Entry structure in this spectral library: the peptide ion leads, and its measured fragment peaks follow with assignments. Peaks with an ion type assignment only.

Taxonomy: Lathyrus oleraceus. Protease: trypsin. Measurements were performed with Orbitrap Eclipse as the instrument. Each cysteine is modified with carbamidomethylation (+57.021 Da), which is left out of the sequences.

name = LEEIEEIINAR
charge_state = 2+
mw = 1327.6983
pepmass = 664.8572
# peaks
102.055|7.78 "E immonium"
175.119|10.59 "y1"
215.139|62.35 "a2"
225.123|6.67 "b2-H2O"
241.082|4.85 "internal EE-H2O"
243.134|69.14 "b2"
246.156|3.48 "y2"
259.093|12.20 "internal EE"
299.172|4.44 "internal INA"
343.173|3.68 "y3-NH3"
354.167|9.62 "b3-H2O"
360.199|16.74 "y3"
372.177|51.61 "b3"
457.266|3.72 "a4"
473.284|30.79 "y4"
485.261|5.56 "b4"
501.221|5.53 "internal EEIE"
586.367|31.18 "y5"
715.410|50.05 "y6"
743.349|3.98 "b6"
826.445|7.54 "y7-H2O"
827.419|3.43 "y7-NH3"
844.453|100.00 "y7"
957.537|49.19 "y8"
1068.571|9.61 "y9-H2O"
1086.579|56.64 "y9"
1215.616|8.75 "y10"
$$$$
How sure: 0.99

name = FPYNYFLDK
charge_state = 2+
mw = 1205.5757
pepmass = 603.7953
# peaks
86.096|4.21 "L/I immonium"
120.081|63.96 "F immonium"
129.102|13.31 "y1-H2O"
130.086|10.30 "y1-NH3"
136.075|17.44 "Y immonium"
147.113|14.95 "y1"
217.134|22.74 "a2"
233.129|30.35 "internal PY-CO"
244.130|3.70 "y2-H2O"
245.129|11.09 "b2"
250.119|3.66 "internal YN-CO"
261.124|11.08 "internal PY"
262.140|22.91 "y2"
278.114|12.41 "internal YN"
283.145|2.07 "internal YF-CO"
311.140|3.06 "internal YF"
375.167|14.11 "internal PYN"
375.225|16.15 "y3"
376.187|2.01 "internal FLD"
408.195|2.04 "b3"
425.184|11.51 "internal NYF"
441.178|9.44 "internal YNY"
505.210|2.71 "b4-NH3"
521.252|1.88 "y8-H2O++"
521.750|5.06 "y8-NH3++"
522.294|17.92 "y4"
530.263|100.00 "y8++"
539.251|2.33 "internal YFLD"
588.246|3.23 "internal YNYF"
594.793|3.24 "precursor-H2O++"
595.284|2.78 "precursor-NH3++"
668.275|4.65 "b5-NH3"
782.375|6.02 "y6-NH3"
798.380|3.56 "internal PYNYFL"
799.400|52.73 "y6"
804.375|2.09 "a6"
815.342|1.56 "b6-NH3"
832.366|3.93 "b6"
962.464|75.98 "y7"
1059.516|25.32 "y8"
1060.487|1.83 "b8"
$$$$
How sure: 0.99

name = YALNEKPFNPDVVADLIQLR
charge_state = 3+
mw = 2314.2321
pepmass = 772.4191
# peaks
120.081|23.21 "F immonium"
136.075|33.11 "Y immonium"
207.113|29.03 "a2"
213.087|17.71 "internal PD"
235.107|23.47 "b2"
312.154|17.42 "internal PDV"
416.264|15.66 "y3"
529.342|14.39 "y4"
642.429|29.27 "y5"
645.316|16.99 "b11++"
757.458|44.51 "y6"
828.498|100.00 "y7"
927.562|75.20 "y8"
1026.633|29.10 "y9"
1077.536|22.97 "b9"
1141.675|15.31 "y10"
1238.701|18.20 "y11"
$$$$
How sure: 0.99